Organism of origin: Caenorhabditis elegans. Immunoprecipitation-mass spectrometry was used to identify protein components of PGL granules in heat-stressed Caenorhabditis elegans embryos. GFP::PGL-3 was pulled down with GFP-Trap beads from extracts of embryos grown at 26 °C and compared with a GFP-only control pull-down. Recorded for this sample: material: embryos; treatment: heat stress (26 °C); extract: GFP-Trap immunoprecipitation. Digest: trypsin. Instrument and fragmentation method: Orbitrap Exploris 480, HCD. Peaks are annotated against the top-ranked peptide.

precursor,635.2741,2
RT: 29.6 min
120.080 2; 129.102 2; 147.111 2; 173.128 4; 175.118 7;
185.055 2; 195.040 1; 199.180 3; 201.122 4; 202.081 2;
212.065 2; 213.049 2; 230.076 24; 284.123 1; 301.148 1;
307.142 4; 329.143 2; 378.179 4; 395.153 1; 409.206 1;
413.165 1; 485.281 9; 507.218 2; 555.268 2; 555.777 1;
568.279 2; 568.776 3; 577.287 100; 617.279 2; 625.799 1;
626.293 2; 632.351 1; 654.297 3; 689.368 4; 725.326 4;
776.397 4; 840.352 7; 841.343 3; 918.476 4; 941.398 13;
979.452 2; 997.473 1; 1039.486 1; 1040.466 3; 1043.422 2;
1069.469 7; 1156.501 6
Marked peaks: 147.111 is y1 +K, 307.142 is y2 +C(cam), 378.179 is y3 +A, 507.218 is y4 +E, 725.326 is y6 +AF, 840.352 is y7 +D, 941.398 is y8 +T, 1040.466 is y9 +V, 230.076 is b2 +DN, 329.143 is b3 +V, 129.102 is y1-H2O, 212.065 is b2-H2O, 213.049 is b2-NH3, 413.165 is b4-NH3, 202.081 is a2, 301.148 is a3, 120.080 is imm. F
Candidate: DNVTDAFEAC(cam)K
ID confidence: 99%
Also possible: none in contention
Molecular formula: C52H80N14O21S; Precursor error: -0.5 ppm; Bonds covered: 8 of 10; Source protein: Guanyl-specific ribonuclease pgl-3 (pgl-3, G5EBV6); Protein's organism: Caenorhabditis elegans; Observed mass: 1268.534 Da; Residues the ladder does not order: D1-N2, A6-F7